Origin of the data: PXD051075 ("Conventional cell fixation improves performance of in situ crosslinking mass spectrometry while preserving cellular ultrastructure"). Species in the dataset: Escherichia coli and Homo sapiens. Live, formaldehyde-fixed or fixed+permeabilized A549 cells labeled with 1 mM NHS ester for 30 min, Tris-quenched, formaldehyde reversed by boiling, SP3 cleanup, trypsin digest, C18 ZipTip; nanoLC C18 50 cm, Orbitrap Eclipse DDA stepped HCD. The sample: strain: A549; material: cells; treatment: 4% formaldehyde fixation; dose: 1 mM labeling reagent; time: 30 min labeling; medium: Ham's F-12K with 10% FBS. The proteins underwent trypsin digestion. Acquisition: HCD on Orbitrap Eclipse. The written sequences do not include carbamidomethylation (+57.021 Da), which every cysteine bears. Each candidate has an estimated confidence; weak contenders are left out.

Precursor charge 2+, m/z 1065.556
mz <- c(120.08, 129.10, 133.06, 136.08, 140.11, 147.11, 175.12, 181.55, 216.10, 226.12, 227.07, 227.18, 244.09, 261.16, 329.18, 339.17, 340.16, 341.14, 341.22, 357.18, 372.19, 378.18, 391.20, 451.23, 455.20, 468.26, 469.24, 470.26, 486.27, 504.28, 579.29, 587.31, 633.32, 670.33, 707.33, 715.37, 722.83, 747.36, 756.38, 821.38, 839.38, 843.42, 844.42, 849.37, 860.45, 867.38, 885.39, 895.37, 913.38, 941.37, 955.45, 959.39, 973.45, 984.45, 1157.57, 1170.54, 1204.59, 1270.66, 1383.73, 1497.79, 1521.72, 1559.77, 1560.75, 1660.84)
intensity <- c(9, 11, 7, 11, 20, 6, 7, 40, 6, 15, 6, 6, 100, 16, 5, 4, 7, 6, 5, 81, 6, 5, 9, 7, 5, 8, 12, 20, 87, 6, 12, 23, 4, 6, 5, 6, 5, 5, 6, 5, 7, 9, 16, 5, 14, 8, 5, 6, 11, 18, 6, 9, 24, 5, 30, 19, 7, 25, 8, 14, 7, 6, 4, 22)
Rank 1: DQLIYNLLK[Propionyl]EEQTPQNK
Estimated probability: 90%
Modified residues: propionylation on K9 | Chemical formula: C94H152N24O32 | Monoisotopic mass: 2129.1004 Da | Matched intensity: 72% | Measured neutral mass: 2129.097 Da
Peaks accounted for:
147.11 y1
261.16 y2
486.27 y4
587.31 y5
715.37 y6
844.42 y7
973.45 y8
1157.57 y9
579.29 y9++
1270.66 y10
1383.73 y11
1497.79 y12
1660.84 y13
244.09 b2
357.18 b3
470.26 b4
633.32 b5
747.36 b6
860.45 b7
129.10 y1-H2O
372.19 y3-NH3
468.26 y4-H2O
469.24 y4-NH3
955.45 y8-H2O
227.07 b2-NH3
339.17 b3-H2O
843.42 b7-NH3
216.10 a2
329.18 a3
226.12 int PQ
227.18 int LI
340.16 int PQN
341.22 int NLL
391.20 int IYN
504.28 int LIYN
136.08 immonium Y